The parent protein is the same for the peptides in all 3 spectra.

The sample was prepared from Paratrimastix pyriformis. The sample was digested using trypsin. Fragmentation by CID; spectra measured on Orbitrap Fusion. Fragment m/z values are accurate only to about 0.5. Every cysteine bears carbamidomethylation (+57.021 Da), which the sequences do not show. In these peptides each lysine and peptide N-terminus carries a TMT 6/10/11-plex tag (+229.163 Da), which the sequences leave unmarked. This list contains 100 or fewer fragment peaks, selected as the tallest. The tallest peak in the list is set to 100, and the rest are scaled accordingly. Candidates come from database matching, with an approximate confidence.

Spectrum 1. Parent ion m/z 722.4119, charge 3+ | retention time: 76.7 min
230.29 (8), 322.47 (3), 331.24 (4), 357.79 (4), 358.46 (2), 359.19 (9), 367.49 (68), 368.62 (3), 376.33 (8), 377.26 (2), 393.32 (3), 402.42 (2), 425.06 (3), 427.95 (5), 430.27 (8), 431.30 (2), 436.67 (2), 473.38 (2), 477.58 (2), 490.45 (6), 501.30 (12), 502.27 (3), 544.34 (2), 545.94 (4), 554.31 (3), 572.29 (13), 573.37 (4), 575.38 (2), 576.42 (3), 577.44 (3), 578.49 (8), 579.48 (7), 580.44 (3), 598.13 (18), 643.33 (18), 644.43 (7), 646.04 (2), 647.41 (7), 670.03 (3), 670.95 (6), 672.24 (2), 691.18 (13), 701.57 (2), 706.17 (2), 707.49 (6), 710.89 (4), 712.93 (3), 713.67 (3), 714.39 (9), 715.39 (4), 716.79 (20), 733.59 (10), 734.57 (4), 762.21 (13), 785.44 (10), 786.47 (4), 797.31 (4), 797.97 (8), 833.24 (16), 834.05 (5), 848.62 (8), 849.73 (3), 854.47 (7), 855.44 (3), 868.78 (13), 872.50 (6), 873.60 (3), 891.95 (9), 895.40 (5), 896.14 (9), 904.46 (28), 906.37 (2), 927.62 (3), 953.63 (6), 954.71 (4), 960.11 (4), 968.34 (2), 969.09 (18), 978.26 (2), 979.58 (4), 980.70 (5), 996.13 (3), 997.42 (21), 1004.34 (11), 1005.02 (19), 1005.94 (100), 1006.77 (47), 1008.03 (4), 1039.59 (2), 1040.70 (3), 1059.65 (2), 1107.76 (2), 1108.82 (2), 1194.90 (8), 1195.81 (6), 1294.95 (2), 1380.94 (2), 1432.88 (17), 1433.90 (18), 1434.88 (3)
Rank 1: EAAAAAASVSQMDKK (99%)
Ions assigned:
331.24: a1+
359.19: b1+
367.49: y2++
376.33: y1+
377.26: y1+ isotope
393.32: b7++
430.27: b2+
431.30: b2+ isotope
501.30: b3+
502.27: b3+ isotope
572.29: b4+
573.37: b4+ isotope
598.13: y6++
643.33: b5+
644.43: b5+ isotope
647.41: y7++
691.18: y8++
714.39: b6+
715.39: b6+ isotope
733.59: y2+
734.57: y2+ isotope
762.21: y10++
785.44: b7+
786.47: b7+ isotope
833.24: y12++
848.62: y3+
849.73: y3+ isotope
854.47: b8-H2O+
855.44: b8-H2O+ isotope
868.78: y13++
872.50: b8+
873.60: b8+ isotope
904.46: y14++
979.58: y4+
1107.76: y5+
1108.82: y5+ isotope

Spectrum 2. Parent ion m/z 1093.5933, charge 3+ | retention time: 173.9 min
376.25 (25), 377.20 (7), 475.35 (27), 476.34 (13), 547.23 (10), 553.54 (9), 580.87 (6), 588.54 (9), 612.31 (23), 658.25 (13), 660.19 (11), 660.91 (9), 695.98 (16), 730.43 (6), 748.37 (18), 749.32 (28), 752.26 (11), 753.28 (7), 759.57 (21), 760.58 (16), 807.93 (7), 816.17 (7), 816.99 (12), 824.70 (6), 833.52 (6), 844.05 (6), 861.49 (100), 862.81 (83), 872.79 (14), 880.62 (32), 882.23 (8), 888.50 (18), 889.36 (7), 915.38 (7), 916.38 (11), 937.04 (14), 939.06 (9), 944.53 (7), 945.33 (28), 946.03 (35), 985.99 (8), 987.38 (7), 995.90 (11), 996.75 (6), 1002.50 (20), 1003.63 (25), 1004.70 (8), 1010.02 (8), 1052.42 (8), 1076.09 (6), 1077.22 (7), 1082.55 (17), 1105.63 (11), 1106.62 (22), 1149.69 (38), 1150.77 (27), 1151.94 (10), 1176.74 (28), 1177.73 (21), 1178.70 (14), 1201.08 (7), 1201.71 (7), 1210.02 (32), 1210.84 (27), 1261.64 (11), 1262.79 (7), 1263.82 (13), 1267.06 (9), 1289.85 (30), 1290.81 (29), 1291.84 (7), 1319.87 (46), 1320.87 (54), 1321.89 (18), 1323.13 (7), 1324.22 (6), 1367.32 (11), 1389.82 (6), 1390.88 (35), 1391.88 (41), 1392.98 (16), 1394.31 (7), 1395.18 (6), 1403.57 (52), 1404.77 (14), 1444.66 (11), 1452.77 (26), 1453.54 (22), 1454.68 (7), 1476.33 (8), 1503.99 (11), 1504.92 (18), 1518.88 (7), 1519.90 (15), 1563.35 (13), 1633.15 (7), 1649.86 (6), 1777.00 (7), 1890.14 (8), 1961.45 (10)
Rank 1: VFASNLPFALNDEQLAGLFNEFHVK (99%)
Ions assigned:
376.25: y1+
377.20: y1+ isotope
475.35: y2+
547.23: b3+
553.54: b8++
612.31: y3+
695.98: y10++ or y16-H2O+++
730.43: b5-H2O+
748.37: b5+
759.57: y4+
824.70: b13++
833.52: a6+
861.49: b6+
888.50: y5+
889.36: y5+ isotope
945.33: b15++
995.90: y15++
1002.50: y6+
1052.42: y16++
1105.63: b8+
1149.69: y7+
1150.77: y7+ isotope
1176.74: b9+
1177.73: b9+ isotope
1210.02: y19++
1289.85: b10+
1290.81: b10+ isotope
1319.87: y9+
1390.88: y10+
1403.57: b11+
1503.99: y11+
1518.88: b12+

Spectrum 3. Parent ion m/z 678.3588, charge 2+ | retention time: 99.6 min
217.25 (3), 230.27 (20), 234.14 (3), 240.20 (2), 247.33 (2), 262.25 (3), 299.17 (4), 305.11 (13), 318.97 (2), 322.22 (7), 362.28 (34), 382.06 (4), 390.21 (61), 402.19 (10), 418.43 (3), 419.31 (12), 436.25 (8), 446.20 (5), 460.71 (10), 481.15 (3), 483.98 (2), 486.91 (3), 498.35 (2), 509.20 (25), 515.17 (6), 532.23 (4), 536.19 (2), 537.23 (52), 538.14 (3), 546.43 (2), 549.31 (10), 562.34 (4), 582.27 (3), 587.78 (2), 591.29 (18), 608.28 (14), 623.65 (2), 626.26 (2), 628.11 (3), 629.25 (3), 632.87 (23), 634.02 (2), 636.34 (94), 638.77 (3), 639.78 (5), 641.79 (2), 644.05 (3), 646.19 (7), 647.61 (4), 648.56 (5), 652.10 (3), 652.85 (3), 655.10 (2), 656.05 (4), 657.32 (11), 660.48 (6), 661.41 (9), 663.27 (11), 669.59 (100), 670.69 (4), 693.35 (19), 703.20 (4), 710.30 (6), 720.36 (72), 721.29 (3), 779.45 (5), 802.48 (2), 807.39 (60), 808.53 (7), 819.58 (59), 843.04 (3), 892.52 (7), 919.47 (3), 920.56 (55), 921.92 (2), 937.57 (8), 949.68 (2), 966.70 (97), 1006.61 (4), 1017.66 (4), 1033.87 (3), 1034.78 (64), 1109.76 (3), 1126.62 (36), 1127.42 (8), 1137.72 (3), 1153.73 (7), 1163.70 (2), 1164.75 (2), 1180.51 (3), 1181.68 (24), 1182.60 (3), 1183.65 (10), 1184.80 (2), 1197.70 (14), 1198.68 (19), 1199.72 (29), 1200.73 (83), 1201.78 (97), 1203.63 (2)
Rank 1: CFVGNLNFR (99%)
Ions assigned:
305.11: y2-NH3+
322.22: y2+
362.28: a1+
390.21: b1+
419.31: y3-NH3+
436.25: y3+
509.20: a2+
537.23: b2+
538.14: b2+ isotope
549.31: y4+
608.28: a3+
636.34: b3+
663.27: y5+
669.59: parent-H2O++
693.35: b4+
720.36: y6+
721.29: y6+ isotope
802.48: y7-NH3+
807.39: b5+
808.53: b5+ isotope
819.58: y7+
920.56: b6+
966.70: y8+
1034.78: b7+
1163.70: b8-H2O+
1181.68: b8+
1182.60: b8+ isotope

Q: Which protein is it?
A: Single-stranded TG1-3 DNA-binding protein (PAPYR_3937, A0ABQ8UKZ5).

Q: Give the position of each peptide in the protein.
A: CFVGNLNFR (5-13), EAAAAAASVSQMDKK (51-65), VFASNLPFALNDEQLAGLFNEFHVK (167-191).

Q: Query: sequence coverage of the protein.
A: Of 274 residues, they cover 49 (18%).